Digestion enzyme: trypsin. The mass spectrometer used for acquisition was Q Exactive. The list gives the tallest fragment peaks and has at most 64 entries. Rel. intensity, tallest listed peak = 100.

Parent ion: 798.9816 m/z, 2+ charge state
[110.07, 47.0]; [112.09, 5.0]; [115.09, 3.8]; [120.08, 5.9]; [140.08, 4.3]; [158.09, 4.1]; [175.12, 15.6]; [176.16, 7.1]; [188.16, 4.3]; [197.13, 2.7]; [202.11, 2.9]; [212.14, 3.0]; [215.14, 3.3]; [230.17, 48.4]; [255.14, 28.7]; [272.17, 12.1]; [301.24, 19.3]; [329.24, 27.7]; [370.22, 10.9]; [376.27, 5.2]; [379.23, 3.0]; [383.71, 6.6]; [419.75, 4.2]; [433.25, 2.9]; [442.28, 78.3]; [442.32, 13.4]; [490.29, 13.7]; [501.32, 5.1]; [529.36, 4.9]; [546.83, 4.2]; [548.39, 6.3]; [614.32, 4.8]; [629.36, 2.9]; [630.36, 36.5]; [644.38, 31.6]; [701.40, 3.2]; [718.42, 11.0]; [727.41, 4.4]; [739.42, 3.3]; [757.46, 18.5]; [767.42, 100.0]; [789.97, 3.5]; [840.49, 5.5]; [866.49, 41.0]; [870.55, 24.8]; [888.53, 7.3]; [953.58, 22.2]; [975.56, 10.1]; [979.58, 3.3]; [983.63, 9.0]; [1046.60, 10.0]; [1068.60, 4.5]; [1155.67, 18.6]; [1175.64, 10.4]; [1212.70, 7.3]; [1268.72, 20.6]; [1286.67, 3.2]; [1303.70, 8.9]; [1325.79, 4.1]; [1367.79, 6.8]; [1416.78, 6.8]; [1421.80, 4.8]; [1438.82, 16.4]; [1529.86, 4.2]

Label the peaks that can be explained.
175.12 → y1
272.17 → y2
442.28 → y4
614.32 → y6
727.41 → y7
840.49 → y8
953.58 → y9
1068.60 → y10
1268.72 → y12
329.24 → b1
442.32 → b2
529.36 → b3
644.38 → b4
757.46 → b5
870.55 → b6
983.63 → b7
1212.70 → b10
1325.79 → b11
158.09 → y1-NH3
255.14 → y2-NH3
301.24 → a1
789.97 → precursor-H2O(2+)
112.09 → imm. R-NH3
230.17 → whole tag

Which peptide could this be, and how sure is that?
  [TMT6plex]-VLSDLLIGDGLPR: high

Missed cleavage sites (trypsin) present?
No.